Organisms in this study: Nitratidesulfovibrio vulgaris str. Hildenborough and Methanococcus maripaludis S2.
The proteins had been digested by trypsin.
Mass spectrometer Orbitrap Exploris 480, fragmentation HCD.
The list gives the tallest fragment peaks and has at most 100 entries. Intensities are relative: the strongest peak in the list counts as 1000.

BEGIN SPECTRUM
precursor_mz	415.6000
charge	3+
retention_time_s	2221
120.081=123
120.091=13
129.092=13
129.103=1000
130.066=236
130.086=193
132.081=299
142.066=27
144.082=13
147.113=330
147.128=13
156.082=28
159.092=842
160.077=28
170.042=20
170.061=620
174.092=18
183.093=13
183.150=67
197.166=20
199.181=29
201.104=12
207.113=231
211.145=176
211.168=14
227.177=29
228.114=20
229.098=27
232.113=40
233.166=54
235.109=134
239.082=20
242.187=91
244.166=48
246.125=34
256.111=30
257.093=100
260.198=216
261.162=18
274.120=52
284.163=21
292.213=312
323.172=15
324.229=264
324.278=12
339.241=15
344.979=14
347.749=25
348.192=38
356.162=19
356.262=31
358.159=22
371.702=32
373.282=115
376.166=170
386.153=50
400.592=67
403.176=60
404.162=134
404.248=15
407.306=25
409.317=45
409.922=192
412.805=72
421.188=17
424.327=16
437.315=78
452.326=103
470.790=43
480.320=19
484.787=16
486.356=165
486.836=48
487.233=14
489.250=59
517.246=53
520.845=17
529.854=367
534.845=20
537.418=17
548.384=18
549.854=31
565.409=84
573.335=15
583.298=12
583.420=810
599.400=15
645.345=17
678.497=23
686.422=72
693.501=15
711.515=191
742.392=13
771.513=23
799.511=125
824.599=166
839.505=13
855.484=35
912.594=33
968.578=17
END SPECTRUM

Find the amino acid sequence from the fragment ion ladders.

With a charge of 3+, the precursor at m/z 415.6000 amounts to 1243.778 Da as a neutral molecule.

The y ions, taken from the C-terminus, build up from water plus a proton (19.018):
y1 147.113: +128.095 = K
y2 260.198: +113.085 = L/I
y3 373.282: +113.084 = L/I
y5 583.420: +210.138 = a mass that would fit L/I + P
y6 711.515: +128.095 = K
y7 824.599: +113.084 = L/I
Intact peptide (MH+) less the final y ion: 420.19 = residues left unassigned

Stepping through the b ions from the N-terminus, beginning from a proton (1.007):
b2 274.120: +273.113 = a mass that would fit S + W
b3 421.188: +147.068 = F

Sequence with mass gaps: [gap 273.113]FLK[gap 210.138]LLK. L stands for leucine or isoleucine, which have the same mass.

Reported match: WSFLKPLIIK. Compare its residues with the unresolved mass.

The gap of 273.113 is WS, calculated 273.111.
The gap of 210.138 is PL, calculated 210.137.
Calculated mass 1243.769 Da; observed 1243.778 Da.

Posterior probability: 99%
Ion assignments: y1-18 = 129.10, imm W = 159.09, y5 = 583.42, y9^2 = 529.85, y1 = 147.11, y5^2 = 292.21, internal PLI = 324.23, internal SF-28 = 207.11, y2 = 260.20, y1-17 = 130.09, p-17^3 = 409.92, y6 = 711.52, internal PL = 211.15, y7 = 824.60, internal SF = 235.11, imm F = 120.08, y3 = 373.28, internal LKPL = 452.33, y2-18 = 242.19, internal PLII = 437.32, y7^2 = 412.81, internal PL-28 = 183.15, b3-18 = 403.18, internal FL-28 = 233.17, b2 = 274.12, internal SFL = 348.19, b7-17 = 855.48, a2 = 246.13, b6-17^2 = 371.70, y6^2 = 356.26, b2-18 = 256.11, internal LI = 227.18, internal LI-28 = 199.18, y6-17^2 = 347.75, internal FL = 261.16, y9-18^2 = 520.85, b5-17 = 645.35, b3 = 421.19, b8-17^2 = 484.79, internal LKP = 339.24, b5-17^2 = 323.17, b6-17 = 742.39